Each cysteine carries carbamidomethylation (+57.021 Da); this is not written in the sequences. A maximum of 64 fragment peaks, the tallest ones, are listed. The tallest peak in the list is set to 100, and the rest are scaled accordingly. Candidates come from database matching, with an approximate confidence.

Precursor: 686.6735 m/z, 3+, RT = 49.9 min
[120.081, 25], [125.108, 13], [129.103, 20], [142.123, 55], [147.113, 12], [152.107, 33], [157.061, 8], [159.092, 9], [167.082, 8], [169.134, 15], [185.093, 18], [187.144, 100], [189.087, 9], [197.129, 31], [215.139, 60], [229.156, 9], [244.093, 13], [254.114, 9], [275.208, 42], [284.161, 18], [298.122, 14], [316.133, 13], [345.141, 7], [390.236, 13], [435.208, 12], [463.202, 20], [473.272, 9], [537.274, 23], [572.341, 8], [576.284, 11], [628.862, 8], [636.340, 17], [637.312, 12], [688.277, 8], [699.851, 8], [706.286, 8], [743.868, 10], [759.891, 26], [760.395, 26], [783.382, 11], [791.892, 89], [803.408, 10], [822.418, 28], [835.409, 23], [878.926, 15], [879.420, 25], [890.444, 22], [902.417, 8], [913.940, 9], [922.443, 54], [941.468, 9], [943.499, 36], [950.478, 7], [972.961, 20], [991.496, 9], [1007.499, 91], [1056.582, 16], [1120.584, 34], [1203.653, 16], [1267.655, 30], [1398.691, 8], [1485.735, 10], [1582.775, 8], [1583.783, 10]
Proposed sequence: LTSSSPSMFIGQWVM(+15.99)DKK
Match probability: 99%
PTMs: oxidation on M15 | Backbone bonds with an ion: 17 of 17 | Taxon: Homo sapiens
Interpreted peaks: 120.081 immonium F | 129.103 y1-H2O | 147.113 y1 | 159.092 immonium W | 167.082 int(SP-H2O) | 185.093 int(SP) | 187.144 a2 | 189.087 int(TS) | 197.129 b2-H2O | 215.139 b2 | 275.208 y2 | 284.161 b3-H2O | 298.122 int(PSM-H2O) | 316.133 int(PSM) | 390.236 y3 | 463.202 int(PSMF) | 473.272 y4-CH4SO | 537.274 y4 | 572.341 y5-CH4SO | 576.284 int(PSMFI) | 636.340 y5 | 699.851 y11^2+ | 759.891 y13-CH4SO^2+ | 760.395 y13-CH4SO^2+ isotope | 783.382 y13-NH3^2+ | 791.892 y13^2+ | 803.408 y14-CH4SO^2+ | 822.418 y6 | 835.409 y14^2+ | 878.926 y15^2+ | 879.420 y15^2+ isotope | 890.444 y16-CH4SO^2+ | 922.443 y16^2+ | 943.499 y8-CH4SO | 950.478 y7 | 972.961 y17^2+ | 1007.499 y8 | 1056.582 y9-CH4SO | 1120.584 y9 | 1203.653 y10-CH4SO | 1267.655 y10 | 1398.691 y11 | 1485.735 y12 | 1582.775 y13 | 1583.783 y13 isotope

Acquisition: The sample comes from Homo sapiens. The proteins were cleaved with trypsin. Precursors were fragmented using HCD.